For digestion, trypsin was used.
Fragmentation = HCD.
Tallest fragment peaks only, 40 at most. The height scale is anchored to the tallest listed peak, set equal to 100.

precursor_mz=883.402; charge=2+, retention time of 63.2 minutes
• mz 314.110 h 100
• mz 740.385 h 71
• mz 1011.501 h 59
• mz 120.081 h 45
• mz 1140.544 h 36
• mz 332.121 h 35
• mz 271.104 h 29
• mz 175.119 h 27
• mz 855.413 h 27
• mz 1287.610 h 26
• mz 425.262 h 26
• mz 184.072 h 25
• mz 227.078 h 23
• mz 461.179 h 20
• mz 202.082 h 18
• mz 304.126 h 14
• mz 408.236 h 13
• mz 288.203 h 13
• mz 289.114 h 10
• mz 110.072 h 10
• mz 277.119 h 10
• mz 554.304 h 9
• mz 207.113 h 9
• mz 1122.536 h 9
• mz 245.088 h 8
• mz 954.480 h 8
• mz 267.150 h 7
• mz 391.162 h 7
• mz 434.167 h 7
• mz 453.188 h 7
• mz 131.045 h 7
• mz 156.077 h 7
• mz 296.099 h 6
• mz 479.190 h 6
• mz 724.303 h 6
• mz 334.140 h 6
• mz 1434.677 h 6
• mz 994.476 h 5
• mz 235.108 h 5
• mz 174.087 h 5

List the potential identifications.
[Carbamyl]-SNSFFEGVDWEHIR
How sure: 99%

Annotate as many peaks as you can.
b3-H2O+ at 314.110 | y5+ at 740.385 | y8+ at 1011.501 | immonium F at 120.081 | y9+ at 1140.544 | b3+ at 332.121 | y1+ at 175.119 | y6+ at 855.413 | y10+ at 1287.610 | y3+ at 425.262 | NS-H2O internal at 184.072 | b2-H2O+ at 227.078 | b4-H2O+ at 461.179 | NS internal at 202.082 | a3+ at 304.126 | y3-NH3+ at 408.236 | y2+ at 288.203 | immonium H at 110.072 | FE internal at 277.119 | y4+ at 554.304 | SF-CO internal at 207.113 | y9-H2O+ at 1122.536 | b2+ at 245.088 | y7+ at 954.480 | WEH internal at 453.188 | b1+ at 131.045 | b4+ at 479.190 | FEG internal at 334.140 | y11+ at 1434.677 | y8-NH3+ at 994.476 | SF internal at 235.108 | NS-CO internal at 174.087

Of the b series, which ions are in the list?
b1, b2, b3 and b4.

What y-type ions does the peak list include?
y1, y2, y3, y4, y5, y6, y7, y8, y9, y10 and y11.

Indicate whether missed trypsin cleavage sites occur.
None were missed.